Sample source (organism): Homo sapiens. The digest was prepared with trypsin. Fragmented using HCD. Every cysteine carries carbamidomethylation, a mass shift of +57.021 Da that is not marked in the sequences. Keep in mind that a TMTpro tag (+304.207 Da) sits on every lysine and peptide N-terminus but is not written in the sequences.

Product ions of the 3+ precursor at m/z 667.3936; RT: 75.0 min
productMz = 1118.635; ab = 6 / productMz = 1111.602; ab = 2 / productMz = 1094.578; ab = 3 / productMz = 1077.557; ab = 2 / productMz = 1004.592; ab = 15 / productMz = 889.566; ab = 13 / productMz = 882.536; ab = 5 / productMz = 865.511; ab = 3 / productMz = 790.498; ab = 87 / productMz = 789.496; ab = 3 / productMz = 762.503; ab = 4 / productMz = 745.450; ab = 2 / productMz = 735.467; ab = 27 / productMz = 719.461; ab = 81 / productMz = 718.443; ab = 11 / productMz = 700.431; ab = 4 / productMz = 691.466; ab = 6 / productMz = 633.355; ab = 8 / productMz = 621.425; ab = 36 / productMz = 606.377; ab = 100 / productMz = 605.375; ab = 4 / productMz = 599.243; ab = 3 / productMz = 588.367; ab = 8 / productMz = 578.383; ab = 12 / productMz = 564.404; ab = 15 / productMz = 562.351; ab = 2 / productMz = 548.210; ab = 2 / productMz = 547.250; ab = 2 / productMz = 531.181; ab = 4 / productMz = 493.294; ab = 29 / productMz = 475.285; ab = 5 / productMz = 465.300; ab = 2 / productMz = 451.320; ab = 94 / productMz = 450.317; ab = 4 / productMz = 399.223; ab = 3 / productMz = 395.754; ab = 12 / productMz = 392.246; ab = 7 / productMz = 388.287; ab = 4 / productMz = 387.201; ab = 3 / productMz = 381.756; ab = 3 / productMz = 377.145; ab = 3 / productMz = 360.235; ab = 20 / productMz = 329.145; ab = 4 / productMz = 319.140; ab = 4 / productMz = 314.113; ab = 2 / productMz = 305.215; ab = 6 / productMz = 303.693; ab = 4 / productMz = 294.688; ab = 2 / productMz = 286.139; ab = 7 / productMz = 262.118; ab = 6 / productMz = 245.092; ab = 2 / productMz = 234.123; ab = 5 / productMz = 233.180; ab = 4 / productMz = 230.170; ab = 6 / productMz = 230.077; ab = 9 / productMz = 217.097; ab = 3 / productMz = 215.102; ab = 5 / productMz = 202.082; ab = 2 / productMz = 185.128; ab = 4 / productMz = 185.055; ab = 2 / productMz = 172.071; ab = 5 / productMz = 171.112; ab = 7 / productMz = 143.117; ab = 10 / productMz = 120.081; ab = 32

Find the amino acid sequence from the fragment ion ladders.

Taking the precursor at m/z 667.3936 with its charge of 3+, we get a neutral mass of 1999.159 Da.

y-ion ladder, read starting at the C-terminus, from H2O plus a proton (19.018):
y1 451.320: +432.302 = K(+304.21)
y2 564.404: +113.084 = L/I
y3 621.425: +57.021 = G
y4 735.467: +114.042 = N
y5 882.536: +147.069 = F
y7 1111.602: +229.066 = maybe D + N; order not shown
What is left from the last y ion to MH+: 888.56 = a gap (residues unknown)

b series, N-terminal end first, starting from the mass of a proton (1.007):
b1 392.246: +391.239 = S with the terminal +304.21
b2 493.294: +101.048 = T
b3 606.377: +113.083 = L/I
b4 719.461: +113.084 = L/I
b5 790.498: +71.037 = A
b6 889.566: +99.068 = V
b7 1004.592: +115.026 = D
b8 1118.635: +114.043 = N

Matched to STILAVDNFNGIK, 1999.160 Da calc. The steps do not tell L from I, so the letters chosen there are not shown by the ladders.

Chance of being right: 0.99
Ion assignments: 120.081: imm(F) | 143.117: int(AV-CO) | 171.112: int(AV) | 172.071: int(NG) | 185.128: int(LA) | 202.082: int(DN-CO) | 215.102: int(VD) | 230.077: int(DN) | 234.123: int(NF-CO) | 262.118: int(NF) | 286.139: int(AVD) | 305.215: cleaved tag | 319.140: int(FNG) | 329.145: int(VDN) | 377.145: int(DNF) | 392.246: b1 | 399.223: int(LAVD) | 451.320: y1 | 465.300: a2 | 475.285: b2-H2O | 493.294: b2 | 564.404: y2 | 578.383: a3 | 588.367: b3-H2O | 606.377: b3 | 621.425: y3 | 691.466: a4 | 718.443: y4-NH3 | 719.461: b4 | 735.467: y4 | 762.503: a5 | 790.498: b5 | 865.511: y5-NH3 | 882.536: y5 | 889.566: b6 | 1004.592: b7 | 1094.578: y7-NH3 | 1111.602: y7 | 1118.635: b8